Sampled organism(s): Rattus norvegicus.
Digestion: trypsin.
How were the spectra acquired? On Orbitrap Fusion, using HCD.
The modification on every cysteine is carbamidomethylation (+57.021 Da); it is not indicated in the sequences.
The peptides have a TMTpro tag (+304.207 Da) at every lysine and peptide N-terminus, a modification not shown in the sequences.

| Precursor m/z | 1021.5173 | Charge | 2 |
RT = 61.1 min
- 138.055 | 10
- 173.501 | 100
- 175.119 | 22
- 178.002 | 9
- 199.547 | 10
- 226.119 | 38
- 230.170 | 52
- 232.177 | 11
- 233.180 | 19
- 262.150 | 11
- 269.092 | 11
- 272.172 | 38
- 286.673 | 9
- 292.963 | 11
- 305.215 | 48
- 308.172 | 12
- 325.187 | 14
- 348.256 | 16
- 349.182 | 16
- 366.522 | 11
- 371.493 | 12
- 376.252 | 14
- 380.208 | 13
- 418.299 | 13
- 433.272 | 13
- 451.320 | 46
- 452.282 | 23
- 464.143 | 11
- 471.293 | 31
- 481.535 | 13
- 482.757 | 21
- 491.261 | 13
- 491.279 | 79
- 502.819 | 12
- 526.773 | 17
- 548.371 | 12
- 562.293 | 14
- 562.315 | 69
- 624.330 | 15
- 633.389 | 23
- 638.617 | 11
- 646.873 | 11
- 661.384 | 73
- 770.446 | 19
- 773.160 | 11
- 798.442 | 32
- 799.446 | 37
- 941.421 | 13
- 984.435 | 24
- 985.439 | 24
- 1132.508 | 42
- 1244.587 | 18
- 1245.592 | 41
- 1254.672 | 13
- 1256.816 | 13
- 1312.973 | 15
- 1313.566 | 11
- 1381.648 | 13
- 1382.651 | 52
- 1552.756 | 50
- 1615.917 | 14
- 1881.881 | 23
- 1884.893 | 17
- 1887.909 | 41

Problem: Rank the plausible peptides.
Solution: ADAVHLFSGSQFESSR
Assignment confidence: 99%
Next best: n/a

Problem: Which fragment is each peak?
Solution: b2 (491.28) | b4 (661.38) | b3 (562.32) | cleaved tag (305.22) | b5 (798.44) | y9+i (985.44) | y9 (984.44) | a4 (633.39) | y1 (175.12) | a5 (770.45) | y11 (1244.59) | y3 (349.18) | a1 (348.26) | b1 (376.25) | y12 (1381.65) | internal-AVH (308.17) | y2 (262.15)

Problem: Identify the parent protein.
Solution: ADAM metallopeptidase domain 22 (Adam22, A0A8I5Y6E8), residues 321 to 336 (shared; other genes: 2).

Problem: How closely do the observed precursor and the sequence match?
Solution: theoretical_mz=1021.5168; error=+0.5 ppm.

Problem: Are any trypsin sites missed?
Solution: Missed sites: 0.

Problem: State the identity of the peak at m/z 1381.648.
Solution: The peak at m/z 1381.648 is assigned to y12, which represents the last 12 residues (HLFSGSQFESSR), charge 1+.